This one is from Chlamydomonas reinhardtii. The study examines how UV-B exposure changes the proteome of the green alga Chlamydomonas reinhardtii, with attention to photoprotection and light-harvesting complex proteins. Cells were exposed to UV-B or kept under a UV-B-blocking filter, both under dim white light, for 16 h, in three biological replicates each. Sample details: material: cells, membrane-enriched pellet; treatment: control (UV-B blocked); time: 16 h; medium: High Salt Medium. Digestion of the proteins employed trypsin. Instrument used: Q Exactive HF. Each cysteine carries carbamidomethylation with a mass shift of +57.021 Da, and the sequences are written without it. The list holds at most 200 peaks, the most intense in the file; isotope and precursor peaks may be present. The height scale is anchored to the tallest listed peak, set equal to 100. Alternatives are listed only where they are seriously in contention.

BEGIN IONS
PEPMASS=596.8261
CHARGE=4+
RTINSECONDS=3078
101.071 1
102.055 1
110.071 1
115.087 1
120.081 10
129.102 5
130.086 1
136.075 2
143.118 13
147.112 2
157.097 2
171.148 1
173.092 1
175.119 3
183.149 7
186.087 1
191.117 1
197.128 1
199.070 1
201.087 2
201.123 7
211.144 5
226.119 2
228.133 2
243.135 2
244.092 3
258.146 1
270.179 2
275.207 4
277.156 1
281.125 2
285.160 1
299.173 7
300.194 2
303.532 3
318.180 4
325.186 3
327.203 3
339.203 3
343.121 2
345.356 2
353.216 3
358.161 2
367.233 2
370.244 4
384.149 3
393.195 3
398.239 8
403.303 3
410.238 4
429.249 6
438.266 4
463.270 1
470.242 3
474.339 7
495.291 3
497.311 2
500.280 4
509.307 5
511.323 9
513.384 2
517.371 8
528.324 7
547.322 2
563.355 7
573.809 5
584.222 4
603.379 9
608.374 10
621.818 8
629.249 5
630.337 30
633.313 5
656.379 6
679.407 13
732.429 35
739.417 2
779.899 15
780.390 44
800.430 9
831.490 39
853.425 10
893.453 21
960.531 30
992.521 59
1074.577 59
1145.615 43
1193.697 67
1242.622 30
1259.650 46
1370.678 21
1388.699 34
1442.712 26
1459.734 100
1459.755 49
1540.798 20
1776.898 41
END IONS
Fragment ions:
102.055 → immonium E
120.081 → immonium F
129.102 → y1-H2O
130.086 → y1-NH3
143.118 → a2
147.112 → y1
157.097 → int(VG)
173.092 → int(AE-CO)
183.149 → int(PI-CO)
186.087 → int(NA)
201.087 → int(AE)
211.144 → int(PI)
226.119 → int(GAP)
228.133 → int(VGA)
244.092 → int(EN)
270.179 → b3
275.207 → y2
318.180 → int(AFV)
325.186 → int(VGAP)
327.203 → b4
339.203 → int(GAPI)
353.216 → int(APIA)
358.161 → int(EVE)
370.244 → a5
398.239 → b5
403.303 → y3
429.249 → int(PIAF)
474.339 → y4
495.291 → b6
603.379 → y5
608.374 → b7
621.818 → y11-NH3 2+
630.337 → y11 2+
679.407 → b8
732.429 → y6
779.899 → y14 2+
831.490 → y7
960.531 → y8
1074.577 → y9
1145.615 → y10
1242.622 → y11-NH3
1259.650 → y11
1370.678 → y12-H2O
1388.699 → y12
1442.712 → y13-NH3
1459.734 → y13
1540.798 → y14-H2O
1776.898 → y16
Putative peptide: AVVGAPIAFVAENANEVEEAKKK
Match probability: 0.99
PTMs: none
Calculated mass: 2383.2747 Da
Precursor error: +0.2 ppm
Matched intensity: 65%
Backbone bonds with an ion: 20 of 22
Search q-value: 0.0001
Source protein: Dihydrolipoamide acetyltransferase component of pyruvate dehydrogenase complex (CHLRE_03g158900v5, A0A2K3DW88)
Protein positions: 99-121
Observed mass: 2383.275 Da
Residues the ladder does not order: A1-V3